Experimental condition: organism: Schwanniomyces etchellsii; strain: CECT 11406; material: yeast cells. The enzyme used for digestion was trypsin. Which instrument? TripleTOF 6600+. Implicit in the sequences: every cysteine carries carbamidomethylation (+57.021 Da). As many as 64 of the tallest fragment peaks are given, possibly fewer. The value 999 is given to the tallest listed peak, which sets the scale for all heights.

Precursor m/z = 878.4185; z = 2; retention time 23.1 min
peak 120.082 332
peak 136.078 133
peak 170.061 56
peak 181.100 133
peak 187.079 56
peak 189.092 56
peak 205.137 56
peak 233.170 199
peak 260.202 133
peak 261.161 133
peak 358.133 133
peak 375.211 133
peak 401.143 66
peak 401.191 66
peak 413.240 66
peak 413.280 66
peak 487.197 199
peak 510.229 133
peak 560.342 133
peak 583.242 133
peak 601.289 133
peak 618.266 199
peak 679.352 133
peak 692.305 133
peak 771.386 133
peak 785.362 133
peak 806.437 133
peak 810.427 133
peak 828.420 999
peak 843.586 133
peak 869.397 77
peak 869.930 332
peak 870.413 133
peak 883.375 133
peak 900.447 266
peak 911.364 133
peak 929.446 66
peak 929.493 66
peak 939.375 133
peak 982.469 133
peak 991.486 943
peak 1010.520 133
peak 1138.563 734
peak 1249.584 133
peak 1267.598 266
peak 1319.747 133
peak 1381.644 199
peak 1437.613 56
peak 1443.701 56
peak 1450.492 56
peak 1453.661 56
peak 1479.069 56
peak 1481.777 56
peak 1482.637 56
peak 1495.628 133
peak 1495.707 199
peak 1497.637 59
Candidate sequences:
1. FLNGGEFYGPDNANLK - 0.99
Mods: none
Matched intensity: 46%
Backbone bonds with an ion: 8 of 15
Measured neutral mass: 1754.822 Da
Residues whose order the peaks leave open: F1-L2, P10-N14, L15-K16
Labelled peaks: y2 (260.20); y7 (771.39); y8 (828.42); y9 (991.49); y10 (1138.56); y11 (1267.60); y13 (1381.64); y14 (1495.71); b2 (261.16); y11-H2O (1249.58); F immonium (120.08); Y immonium (136.08)